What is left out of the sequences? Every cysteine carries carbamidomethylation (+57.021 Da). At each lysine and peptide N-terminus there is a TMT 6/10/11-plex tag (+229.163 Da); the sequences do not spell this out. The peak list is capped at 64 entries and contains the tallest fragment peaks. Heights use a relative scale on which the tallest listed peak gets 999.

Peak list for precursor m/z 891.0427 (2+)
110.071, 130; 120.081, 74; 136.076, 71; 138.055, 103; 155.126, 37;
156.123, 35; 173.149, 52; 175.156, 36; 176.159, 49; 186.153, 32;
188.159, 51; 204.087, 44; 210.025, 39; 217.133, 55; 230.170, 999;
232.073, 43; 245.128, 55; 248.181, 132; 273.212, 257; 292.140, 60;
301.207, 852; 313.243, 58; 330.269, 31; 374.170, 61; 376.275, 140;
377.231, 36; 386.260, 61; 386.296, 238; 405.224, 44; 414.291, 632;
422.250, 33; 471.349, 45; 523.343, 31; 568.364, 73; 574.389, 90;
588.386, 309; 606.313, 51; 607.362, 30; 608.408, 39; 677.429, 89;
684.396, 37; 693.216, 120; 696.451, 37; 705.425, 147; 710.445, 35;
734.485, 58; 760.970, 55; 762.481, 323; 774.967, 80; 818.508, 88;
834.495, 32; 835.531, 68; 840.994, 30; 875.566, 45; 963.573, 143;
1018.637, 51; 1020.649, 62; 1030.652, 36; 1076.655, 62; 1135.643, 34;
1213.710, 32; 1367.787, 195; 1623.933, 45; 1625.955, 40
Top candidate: ALPGHLKPFETL
Confidence in the match: 99%
Not ruled out: none
Chemical formula: C79[13C]8H139N17[15N]2O20; Calculated monoisotopic mass: 1780.0653 Da; Share of listed intensity explained: 73%; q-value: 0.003; Precursor neutral mass: 1780.071 Da; Specificity: one end was not made by the enzyme
Peaks accounted for: 606.313 y5, 963.573 y6, 1076.655 y7, 1213.710 y8, 607.362 y8++, 1367.787 y10, 684.396 y10++, 301.207 b1, 414.291 b2, 568.364 b4, 705.425 b5, 818.508 b6, 588.386 b7++, 710.445 b9++, 774.967 b10++, 273.212 a1, 386.296 a2, 677.429 a5, 217.133 internal PF-CO, 245.128 internal PF, 292.140 internal PGH, 374.170 internal PFE, 405.224 internal LPGH, 471.349 internal LK, 608.408 internal HLK, 762.481 internal PGHLK, 110.071 imm(H), 120.081 imm(F), 230.170 whole tag

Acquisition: Species of origin: Mus musculus. Conditions of this sample: material: primary lung fibroblasts; tmt channels: control, hypoosmotic, hyperosmotic, low temperature, high temperature (duplicates) mixed in one run. Digest: trypsin. Spectra from Q Exactive, fragmentation method HCD.